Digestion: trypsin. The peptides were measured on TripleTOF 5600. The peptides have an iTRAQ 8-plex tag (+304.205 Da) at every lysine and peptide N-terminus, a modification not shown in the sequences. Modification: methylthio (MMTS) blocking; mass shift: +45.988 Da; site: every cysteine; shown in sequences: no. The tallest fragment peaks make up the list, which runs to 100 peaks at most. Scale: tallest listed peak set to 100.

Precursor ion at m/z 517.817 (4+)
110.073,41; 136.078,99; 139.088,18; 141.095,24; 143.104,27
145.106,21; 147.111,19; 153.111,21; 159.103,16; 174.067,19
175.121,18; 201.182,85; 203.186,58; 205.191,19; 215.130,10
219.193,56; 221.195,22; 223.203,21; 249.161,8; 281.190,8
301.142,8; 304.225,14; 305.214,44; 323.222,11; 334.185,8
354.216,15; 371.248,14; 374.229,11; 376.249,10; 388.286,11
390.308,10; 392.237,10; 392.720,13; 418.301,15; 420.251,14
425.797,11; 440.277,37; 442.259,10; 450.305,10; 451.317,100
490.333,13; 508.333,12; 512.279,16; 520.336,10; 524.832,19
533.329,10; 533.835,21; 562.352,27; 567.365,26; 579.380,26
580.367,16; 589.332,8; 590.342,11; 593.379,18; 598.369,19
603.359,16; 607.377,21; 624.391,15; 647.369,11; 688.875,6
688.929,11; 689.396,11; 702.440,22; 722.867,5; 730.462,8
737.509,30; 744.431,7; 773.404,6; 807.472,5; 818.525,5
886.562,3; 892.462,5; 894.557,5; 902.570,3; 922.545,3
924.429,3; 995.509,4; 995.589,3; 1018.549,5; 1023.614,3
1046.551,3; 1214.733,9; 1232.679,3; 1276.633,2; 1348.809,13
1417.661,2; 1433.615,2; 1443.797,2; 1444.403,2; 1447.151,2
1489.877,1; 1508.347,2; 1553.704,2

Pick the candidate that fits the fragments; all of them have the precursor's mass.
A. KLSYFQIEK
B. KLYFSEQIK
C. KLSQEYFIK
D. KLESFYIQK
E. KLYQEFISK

Choice D (KLESFYIQK).

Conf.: secure, 99%
Peak annotations:
136.078	immonium Y
305.214	cleaved tag
425.797	b2 2+
451.317	y1
490.333	b3 2+
524.832	b4-H2O 2+
533.835	b4 2+
562.352	y2-NH3
579.380	y2
598.369	b5-H2O 2+
607.377	b5 2+
737.509	b1
1489.877	b7